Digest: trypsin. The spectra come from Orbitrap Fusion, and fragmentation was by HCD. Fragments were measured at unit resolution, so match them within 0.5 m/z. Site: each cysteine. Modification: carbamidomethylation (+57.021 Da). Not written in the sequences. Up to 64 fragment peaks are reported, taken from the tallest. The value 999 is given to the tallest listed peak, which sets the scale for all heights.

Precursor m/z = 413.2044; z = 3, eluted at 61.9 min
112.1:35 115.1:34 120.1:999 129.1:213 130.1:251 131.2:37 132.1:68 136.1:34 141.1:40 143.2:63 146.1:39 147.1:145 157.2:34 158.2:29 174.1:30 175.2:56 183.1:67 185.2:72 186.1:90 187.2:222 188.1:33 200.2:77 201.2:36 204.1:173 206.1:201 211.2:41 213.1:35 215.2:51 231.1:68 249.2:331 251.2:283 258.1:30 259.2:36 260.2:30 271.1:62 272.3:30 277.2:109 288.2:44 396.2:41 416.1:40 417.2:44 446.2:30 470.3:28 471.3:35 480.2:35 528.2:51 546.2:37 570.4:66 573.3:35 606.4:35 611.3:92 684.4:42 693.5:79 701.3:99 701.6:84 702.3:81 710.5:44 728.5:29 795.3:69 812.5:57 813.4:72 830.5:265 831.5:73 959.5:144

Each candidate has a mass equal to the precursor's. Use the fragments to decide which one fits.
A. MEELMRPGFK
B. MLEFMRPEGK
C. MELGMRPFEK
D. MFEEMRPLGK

The answer is D. Matching b and y ions: 3 for A, 4 for B, 3 for C and 9 for D.

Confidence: very strong, 99%
Peak annotations:
m/z 120.1: imm F
m/z 129.1: y1-H2O
m/z 130.1: y1-NH3
m/z 147.1: y1
m/z 186.1: y2-H2O
m/z 187.2: y2-NH3
m/z 204.1: y2
m/z 251.2: a2
m/z 480.2: y8++
m/z 546.2: b9++
m/z 570.4: y5
m/z 701.6: y6
m/z 812.5: y7-H2O
m/z 830.5: y7
m/z 831.5: y7 M+1
m/z 959.5: y8